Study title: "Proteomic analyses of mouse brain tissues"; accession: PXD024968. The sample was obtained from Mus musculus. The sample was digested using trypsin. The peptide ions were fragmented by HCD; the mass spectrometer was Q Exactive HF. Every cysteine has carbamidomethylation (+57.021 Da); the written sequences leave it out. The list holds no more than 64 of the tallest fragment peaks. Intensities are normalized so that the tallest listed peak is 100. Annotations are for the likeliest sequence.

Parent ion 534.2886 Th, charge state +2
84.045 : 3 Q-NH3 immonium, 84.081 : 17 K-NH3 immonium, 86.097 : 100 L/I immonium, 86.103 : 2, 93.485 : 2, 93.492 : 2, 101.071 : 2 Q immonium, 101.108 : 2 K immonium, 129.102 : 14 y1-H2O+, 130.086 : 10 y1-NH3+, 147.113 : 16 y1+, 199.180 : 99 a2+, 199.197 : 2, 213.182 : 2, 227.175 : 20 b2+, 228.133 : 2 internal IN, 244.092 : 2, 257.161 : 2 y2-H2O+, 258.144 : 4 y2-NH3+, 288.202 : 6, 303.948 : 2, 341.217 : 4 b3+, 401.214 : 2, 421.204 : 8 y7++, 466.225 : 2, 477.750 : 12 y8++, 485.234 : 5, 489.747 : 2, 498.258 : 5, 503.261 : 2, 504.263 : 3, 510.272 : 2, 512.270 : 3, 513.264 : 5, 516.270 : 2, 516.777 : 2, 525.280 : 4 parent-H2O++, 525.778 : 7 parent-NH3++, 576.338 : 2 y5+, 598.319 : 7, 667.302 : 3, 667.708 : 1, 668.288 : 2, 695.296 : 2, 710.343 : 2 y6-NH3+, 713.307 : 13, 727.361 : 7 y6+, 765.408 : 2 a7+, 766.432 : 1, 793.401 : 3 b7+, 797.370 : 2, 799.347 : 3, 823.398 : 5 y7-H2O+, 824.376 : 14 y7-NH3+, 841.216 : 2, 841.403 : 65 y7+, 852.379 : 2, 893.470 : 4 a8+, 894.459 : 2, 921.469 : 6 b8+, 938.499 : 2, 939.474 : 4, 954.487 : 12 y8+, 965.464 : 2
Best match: LINELSTQK with a sodium ion in place of a proton (+21.982 Da); the site is not settled [good]
From protein: Myosin-4 (Myh4, Q5SX39) | Residues: 1273-1281